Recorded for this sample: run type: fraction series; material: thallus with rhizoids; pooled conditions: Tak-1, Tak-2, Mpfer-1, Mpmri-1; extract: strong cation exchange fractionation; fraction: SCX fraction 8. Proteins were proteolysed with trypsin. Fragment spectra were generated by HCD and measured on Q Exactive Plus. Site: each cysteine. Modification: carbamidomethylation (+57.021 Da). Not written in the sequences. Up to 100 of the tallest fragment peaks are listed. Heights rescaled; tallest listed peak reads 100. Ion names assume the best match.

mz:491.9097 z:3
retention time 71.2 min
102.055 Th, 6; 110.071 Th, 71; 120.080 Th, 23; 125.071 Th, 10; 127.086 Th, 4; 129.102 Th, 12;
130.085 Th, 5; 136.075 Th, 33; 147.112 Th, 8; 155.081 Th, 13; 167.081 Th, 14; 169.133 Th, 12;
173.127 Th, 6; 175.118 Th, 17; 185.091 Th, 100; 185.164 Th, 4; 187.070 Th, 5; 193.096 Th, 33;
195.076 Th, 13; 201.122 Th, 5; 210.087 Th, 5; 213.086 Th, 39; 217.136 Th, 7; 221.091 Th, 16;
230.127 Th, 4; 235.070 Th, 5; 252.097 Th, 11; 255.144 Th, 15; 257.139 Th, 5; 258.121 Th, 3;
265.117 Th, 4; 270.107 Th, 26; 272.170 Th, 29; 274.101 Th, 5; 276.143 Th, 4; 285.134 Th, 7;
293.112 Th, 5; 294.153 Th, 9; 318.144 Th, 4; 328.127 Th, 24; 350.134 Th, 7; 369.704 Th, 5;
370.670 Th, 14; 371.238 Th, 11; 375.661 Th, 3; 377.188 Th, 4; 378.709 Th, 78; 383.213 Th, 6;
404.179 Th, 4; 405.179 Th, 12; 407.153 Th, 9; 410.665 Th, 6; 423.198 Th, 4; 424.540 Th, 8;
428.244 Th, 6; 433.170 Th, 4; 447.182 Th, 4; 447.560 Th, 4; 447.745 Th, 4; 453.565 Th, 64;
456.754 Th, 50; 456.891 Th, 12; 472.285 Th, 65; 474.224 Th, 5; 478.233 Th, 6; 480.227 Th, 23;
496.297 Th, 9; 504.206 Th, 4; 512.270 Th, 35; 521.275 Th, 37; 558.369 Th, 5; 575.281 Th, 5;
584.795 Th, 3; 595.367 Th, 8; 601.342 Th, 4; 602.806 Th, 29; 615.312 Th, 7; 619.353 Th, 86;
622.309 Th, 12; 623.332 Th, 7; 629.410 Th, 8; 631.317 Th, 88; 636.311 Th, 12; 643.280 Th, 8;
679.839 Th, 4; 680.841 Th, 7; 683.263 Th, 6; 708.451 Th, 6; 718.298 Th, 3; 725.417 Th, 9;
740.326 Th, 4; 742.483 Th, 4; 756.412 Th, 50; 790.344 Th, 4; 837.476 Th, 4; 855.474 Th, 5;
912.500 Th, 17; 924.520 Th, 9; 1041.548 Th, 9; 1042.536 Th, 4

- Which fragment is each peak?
    102.055 immonium E
  110.071 immonium H
  120.080 immonium F
  127.086 int PG-CO
  136.075 immonium Y
  155.081 int PG
  173.127 int TV-CO
  175.118 y1
  185.091 a2
  187.070 int EG
  193.096 int GY-CO
  195.076 b2-H2O
  201.122 int TV
  213.086 b2
  221.091 int GY
  252.097 b3-H2O
  255.144 y2-NH3
  257.139 int HF-CO
  265.117 int YE-CO
  270.107 b3
  272.170 y2
  285.134 int HF
  293.112 int YE
  294.153 int GVH
  318.144 int PGY
  350.134 int GYE
  369.704 y6-H2O++
  371.238 y3
  378.709 y6++
  407.153 int GYEG
  423.198 int EGVH
  428.244 y7++
  433.170 b4
  447.182 int PGYE
  447.745 y8-H2O++
  453.565 y12+++
  456.754 y8++
  472.285 y4
  504.206 int PGYEG
  512.270 y9-H2O++
  521.275 y9++
  601.342 y5-H2O
  602.806 y10++
  619.353 y5
  622.309 y11-H2O++
  631.317 y11++
  679.839 y12++
  718.298 b7
  756.412 y6
  837.476 y7-H2O
  855.474 y7
  912.500 y8
  1041.548 y9

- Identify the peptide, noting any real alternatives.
  #1 DPGYEGVHFTVPR | 99%